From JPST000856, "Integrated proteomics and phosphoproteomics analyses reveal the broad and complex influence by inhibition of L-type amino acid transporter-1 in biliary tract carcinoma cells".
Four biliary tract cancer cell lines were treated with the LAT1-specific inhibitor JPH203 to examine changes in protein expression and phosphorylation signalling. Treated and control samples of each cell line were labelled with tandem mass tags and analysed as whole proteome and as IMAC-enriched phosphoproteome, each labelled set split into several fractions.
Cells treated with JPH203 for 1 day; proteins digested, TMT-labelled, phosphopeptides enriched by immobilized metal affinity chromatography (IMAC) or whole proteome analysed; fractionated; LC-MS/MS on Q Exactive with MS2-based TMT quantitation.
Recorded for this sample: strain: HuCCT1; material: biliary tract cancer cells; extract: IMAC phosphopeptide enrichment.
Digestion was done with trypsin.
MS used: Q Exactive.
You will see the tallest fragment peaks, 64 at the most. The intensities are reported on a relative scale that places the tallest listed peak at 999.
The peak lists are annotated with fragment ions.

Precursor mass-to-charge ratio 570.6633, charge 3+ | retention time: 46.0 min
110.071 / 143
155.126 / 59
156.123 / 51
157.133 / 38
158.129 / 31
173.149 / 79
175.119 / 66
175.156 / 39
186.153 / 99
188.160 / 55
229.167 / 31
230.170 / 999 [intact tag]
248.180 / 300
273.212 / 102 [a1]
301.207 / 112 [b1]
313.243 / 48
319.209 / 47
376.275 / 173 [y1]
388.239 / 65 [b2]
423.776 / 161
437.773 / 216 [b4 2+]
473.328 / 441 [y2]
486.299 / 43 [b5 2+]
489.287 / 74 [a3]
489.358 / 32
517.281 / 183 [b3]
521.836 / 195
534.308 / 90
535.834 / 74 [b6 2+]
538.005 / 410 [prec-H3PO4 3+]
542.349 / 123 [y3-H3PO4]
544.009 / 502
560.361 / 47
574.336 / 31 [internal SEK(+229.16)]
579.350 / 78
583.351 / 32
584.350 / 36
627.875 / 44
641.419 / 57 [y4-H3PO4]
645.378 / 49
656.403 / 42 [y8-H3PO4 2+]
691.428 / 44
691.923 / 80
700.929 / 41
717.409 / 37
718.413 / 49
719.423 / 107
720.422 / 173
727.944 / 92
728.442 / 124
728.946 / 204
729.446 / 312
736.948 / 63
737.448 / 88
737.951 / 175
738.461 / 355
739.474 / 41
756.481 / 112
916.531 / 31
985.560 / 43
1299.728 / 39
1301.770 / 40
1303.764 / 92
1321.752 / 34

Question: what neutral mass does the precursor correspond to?
It comes to 1708.968 Da, via (m/z − 1.00728) × 3.

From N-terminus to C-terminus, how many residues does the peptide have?
The peptide has 9 residues.

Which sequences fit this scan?
- (+229.16)-ASEK(+229.16)PVS(+79.97)PK(+229.16) | 99%

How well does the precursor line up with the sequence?
-3.1 ppm, based on a calculated m/z of 570.6651.

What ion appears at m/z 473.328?
At m/z 473.328 the ion is y2, which denotes the last 2 residues (PK), charge 1+.

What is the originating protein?
Rho guanine nucleotide exchange factor 7 (ARHGEF7, Q14155), residues 243 to 251.